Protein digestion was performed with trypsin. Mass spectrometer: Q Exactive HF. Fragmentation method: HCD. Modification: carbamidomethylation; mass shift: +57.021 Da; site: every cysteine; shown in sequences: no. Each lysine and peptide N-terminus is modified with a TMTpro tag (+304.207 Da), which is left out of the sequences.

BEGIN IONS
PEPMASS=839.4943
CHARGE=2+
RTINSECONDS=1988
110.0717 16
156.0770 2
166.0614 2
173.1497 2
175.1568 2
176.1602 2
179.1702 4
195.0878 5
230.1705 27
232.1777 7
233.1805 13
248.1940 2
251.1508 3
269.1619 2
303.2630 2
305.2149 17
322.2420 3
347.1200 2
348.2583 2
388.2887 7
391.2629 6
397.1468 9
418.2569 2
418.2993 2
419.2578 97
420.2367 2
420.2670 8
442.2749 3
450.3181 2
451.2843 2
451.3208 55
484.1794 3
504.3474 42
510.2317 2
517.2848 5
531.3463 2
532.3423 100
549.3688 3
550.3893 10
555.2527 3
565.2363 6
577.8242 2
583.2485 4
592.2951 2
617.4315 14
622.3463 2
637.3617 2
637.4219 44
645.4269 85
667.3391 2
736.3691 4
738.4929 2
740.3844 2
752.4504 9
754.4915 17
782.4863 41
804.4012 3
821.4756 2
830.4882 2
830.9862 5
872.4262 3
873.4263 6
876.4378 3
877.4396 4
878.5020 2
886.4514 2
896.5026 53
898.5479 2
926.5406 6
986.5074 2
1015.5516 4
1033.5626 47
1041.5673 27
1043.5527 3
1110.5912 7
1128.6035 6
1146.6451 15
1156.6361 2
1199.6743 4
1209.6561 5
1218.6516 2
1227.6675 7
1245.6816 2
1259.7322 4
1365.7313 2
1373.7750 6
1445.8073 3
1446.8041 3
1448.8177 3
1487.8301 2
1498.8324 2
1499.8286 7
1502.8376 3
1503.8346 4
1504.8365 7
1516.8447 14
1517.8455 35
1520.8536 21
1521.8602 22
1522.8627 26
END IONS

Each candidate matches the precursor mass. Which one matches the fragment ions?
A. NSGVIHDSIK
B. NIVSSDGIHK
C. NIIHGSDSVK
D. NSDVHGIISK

NIIHGSDSVK (C).

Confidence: confident
Peak assignments:
m/z 110.0717: H immonium
m/z 195.0878: int(HG)
m/z 251.1508: int(IH)
m/z 305.2149: whole tag
m/z 347.1200: int(GSDS)
m/z 391.2629: a1
m/z 397.1468: int(HGSD)
m/z 419.2578: b1
m/z 451.3208: y1
m/z 504.3474: a2
m/z 517.2848: y7 2+
m/z 532.3423: b2
m/z 550.3893: y2
m/z 617.4315: a3
m/z 637.4219: y3
m/z 645.4269: b3
m/z 752.4504: y4
m/z 754.4915: a4
m/z 782.4863: b4
m/z 821.4756: y5-H2O
m/z 830.4882: prec-H2O 2+
m/z 830.9862: prec-NH3 2+
m/z 896.5026: y6
m/z 898.5479: a6
m/z 926.5406: b6
m/z 1015.5516: y7-H2O
m/z 1033.5626: y7
m/z 1041.5673: b7
m/z 1110.5912: b8-H2O
m/z 1128.6035: b8
m/z 1146.6451: y8
m/z 1199.6743: a9
m/z 1209.6561: b9-H2O
m/z 1227.6675: b9
m/z 1259.7322: y9